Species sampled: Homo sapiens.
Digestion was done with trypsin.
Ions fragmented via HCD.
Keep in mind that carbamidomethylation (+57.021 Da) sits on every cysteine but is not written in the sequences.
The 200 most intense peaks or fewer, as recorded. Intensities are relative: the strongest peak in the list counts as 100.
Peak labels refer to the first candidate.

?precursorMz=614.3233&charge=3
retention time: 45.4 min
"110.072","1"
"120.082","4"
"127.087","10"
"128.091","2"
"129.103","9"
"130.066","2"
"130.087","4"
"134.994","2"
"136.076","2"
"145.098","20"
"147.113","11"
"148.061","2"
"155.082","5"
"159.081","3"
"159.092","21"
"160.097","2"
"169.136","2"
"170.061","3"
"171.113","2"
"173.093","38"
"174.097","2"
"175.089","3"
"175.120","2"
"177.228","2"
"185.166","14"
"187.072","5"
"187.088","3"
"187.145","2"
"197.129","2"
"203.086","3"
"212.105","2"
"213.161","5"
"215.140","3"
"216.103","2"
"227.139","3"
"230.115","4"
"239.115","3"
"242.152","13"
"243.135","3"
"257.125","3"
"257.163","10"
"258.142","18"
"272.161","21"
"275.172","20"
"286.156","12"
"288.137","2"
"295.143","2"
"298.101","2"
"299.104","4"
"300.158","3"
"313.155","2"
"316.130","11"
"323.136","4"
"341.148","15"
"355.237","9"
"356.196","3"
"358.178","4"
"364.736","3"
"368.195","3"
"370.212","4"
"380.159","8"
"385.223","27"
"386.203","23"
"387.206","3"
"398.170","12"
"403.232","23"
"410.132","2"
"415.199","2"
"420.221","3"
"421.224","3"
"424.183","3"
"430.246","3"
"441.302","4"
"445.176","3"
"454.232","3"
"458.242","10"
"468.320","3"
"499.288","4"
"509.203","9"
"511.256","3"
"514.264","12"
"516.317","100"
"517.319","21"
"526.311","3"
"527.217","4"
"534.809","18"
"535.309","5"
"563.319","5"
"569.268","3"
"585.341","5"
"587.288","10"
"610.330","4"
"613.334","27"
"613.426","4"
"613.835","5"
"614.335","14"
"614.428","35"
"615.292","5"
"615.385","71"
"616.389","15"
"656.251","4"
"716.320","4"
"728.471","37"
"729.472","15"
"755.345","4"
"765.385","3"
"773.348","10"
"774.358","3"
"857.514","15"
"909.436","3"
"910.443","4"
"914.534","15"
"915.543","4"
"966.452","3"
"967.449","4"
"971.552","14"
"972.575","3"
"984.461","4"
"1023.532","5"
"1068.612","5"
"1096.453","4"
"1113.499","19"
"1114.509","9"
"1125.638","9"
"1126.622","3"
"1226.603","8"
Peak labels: 516.317 [y4], 173.093 [b2], 728.471 [y6], 385.223 [y3-H2O], 386.203 [y3-NH3], 403.232 [y3], 517.319 [y4 iso1], 159.092 [imm W], 272.161 [b3], 145.098 [a2], 275.172 [y2], 1113.499 [b11], 258.142 [y2-NH3], 534.809 [y10(2+)], 729.472 [y6 iso1], 341.148 [internal-EGPG], 857.514 [y7], 914.534 [y8], 185.166 [internal-LV-CO], 971.552 [y9], 242.152 [internal-IQ], 286.156 [internal-VW], 147.113 [y1], 316.130 [internal-WE], 773.348 [b7], 458.242 [b4], 587.288 [b5], 257.163 [y2-H2O], 1114.509 [b11 iso1], 129.103 [y1-H2O], 1125.638 [y11], 187.072 [internal-EG], 563.319 [y11(2+)], 1068.612 [y10], 155.082 [b2-H2O], 535.309 [y10(2+) iso1], 213.161 [internal-LV], 716.320 [b6], 370.212 [internal-IQQ], 130.087 [y1-NH3], 915.543 [y8 iso1], 755.345 [b7-H2O], 499.288 [y4-NH3], 984.461 [b10], 387.206 [y3-NH3 iso1], 774.358 [b7 iso1], 257.125 [internal-QQ], 445.176 [internal-WEE], 569.268 [b5-H2O], 215.140 [internal-EL-CO], 454.232 [internal-PGGEL], 430.246 [a4], 364.736 [y6(2+)], 300.158 [internal-GEL], 243.135 [internal-EL], 212.105 [internal-GPG], 415.199 [internal-VWE], 288.137 [internal-WE-CO], 174.097 [b2 iso1], 171.113 [internal-AV], 160.097 [imm W iso1]
Likeliest peptide: TAVWEEGPGGELVIQQK
Estimated probability: 99%
PTMs: none; Formula: C82H129N21O27; Precursor mass error: +6.2 ppm; Matched intensity: 64%; Taxon: Homo sapiens; Neutral mass: 1839.948 Da; Stretches of unproven order: T1-A2, L12-V13